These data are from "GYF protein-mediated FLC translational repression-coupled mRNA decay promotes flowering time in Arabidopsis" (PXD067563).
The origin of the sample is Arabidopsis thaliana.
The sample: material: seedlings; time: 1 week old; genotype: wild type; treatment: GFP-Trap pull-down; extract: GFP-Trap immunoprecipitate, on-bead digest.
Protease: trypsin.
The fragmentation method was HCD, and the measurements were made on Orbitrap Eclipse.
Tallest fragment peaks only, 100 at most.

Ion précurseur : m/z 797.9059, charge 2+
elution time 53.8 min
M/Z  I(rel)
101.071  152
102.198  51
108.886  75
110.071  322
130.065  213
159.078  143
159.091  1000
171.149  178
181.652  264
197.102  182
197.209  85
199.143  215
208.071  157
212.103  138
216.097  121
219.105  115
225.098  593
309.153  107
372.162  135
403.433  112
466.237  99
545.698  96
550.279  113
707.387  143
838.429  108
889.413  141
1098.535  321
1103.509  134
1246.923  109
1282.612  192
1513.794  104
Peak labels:
  707.387 y6
  838.429 y7
  1098.535 y9
  1282.612 y11
  199.143 b2
  171.149 a2
  101.071 imm(Q)
First choice: VVNPSPYMGYLQAR, probable
Mass error: -0.1 ppm; Intensity explained: 22%; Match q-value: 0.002; Measured neutral mass: 1593.797 Da